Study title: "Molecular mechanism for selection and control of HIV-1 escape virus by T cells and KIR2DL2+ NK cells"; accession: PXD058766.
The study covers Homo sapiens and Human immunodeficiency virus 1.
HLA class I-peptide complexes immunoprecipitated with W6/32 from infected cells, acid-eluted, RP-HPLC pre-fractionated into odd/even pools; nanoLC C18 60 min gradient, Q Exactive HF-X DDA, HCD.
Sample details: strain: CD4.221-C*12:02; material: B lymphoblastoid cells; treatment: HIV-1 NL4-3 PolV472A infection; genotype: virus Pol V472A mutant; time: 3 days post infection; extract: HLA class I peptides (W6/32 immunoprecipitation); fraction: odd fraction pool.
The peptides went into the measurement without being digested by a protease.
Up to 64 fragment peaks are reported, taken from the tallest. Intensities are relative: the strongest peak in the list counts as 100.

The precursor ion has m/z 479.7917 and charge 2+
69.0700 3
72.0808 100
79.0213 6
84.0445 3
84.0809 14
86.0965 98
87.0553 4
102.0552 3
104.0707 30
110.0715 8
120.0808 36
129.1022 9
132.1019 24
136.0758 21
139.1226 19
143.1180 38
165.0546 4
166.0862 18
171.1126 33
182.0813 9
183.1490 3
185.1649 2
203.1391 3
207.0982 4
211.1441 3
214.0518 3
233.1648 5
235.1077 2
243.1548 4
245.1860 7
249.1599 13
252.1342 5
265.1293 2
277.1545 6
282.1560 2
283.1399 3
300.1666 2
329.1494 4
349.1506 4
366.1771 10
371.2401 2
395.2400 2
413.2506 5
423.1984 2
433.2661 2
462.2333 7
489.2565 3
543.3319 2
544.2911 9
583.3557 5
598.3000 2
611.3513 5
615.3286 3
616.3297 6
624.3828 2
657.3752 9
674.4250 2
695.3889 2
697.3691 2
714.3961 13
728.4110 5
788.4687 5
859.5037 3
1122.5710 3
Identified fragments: y1 at 132.1019, y2 at 245.1860, y6 at 674.4250, y7 at 788.4687, y8 at 859.5037, b2 at 171.1126, b6 at 583.3557, b7 at 714.3961, b7-17 at 697.3691, a2 at 143.1180, NGK internal at 300.1666, NGKL internal at 413.2506, V immonium at 72.0808, K-17 immonium at 84.0809, L/I immonium at 86.0965, N immonium at 87.0553
Peptide matches:
#1 VANGKLMIL (prob. 99%)
Elemental formula: C43H79N11O11S | Error: +0.8 ppm | Explained intensity: 53% | Cleavages seen: 6 of 8 | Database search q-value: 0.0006 | Order not shown by the fragments: G4-L6